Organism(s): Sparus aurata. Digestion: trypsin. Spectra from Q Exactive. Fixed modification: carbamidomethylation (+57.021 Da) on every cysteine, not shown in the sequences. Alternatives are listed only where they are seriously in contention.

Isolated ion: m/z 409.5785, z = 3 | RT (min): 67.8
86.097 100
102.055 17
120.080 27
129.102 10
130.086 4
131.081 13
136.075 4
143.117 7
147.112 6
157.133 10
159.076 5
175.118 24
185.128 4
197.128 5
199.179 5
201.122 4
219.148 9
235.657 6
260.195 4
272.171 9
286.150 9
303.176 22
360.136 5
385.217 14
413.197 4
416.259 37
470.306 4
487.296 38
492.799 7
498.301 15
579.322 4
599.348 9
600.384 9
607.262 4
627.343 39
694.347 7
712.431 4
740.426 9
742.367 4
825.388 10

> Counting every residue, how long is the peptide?
10 amino acid residues.

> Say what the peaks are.
175.118 (y1 +R), 303.176 (y2 +Q), 416.259 (y3 +L), 487.296 (y4 +A), 600.384 (y5 +L), 385.217 (b3 +IRD), 498.301 (b4 +L), 627.343 (b5 +E), 740.426 (b6 +L), 286.150 (y2-NH3), 470.306 (a4), 599.348 (a5), 712.431 (a6), 157.133 (LA-CO internal), 185.128 (LA internal), 86.097 (L/I immonium), 102.055 (E immonium)

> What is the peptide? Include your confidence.
IRDLELALQR
Reliability: 99%

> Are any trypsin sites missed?
The sequence shows 1: after R2.

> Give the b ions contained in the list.
b3, b4, b5 and b6.

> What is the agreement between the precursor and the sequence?
That is an error of -0.5 ppm, since the calculated m/z is 409.5787.

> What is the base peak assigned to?
The peak at m/z 86.097 is the ion L/I immonium, which here means the immonium ion of leucine or isoleucine.